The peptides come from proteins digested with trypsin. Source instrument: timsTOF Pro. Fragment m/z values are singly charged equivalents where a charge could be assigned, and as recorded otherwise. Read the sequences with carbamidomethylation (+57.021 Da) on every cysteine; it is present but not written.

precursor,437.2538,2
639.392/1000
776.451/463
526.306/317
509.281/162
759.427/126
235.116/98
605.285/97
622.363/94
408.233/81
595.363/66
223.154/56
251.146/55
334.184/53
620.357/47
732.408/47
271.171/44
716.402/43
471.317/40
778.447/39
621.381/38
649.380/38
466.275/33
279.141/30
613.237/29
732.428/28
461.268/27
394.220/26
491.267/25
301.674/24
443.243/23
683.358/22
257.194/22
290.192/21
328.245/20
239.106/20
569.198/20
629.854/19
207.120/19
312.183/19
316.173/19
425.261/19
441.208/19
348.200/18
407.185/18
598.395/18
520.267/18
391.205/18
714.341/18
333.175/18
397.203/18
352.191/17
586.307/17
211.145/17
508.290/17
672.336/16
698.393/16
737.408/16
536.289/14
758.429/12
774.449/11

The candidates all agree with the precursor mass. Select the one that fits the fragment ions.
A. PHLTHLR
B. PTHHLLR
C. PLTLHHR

Choice A (PHLTHLR). The b and y ion matches total 7 for A, 2 for B and 3 for C.

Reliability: 98%
What each peak is: {"207.12": "a2", "235.12": "b2", "271.17": "y2-17", "348.20": "b3", "408.23": "y3-17", "425.26": "y3", "508.29": "y4-18", "509.28": "y4-17", "526.31": "y4", "586.31": "b5", "621.38": "y5-18", "622.36": "y5-17", "639.39": "y5", "758.43": "y6-18", "759.43": "y6-17", "776.45": "y6"}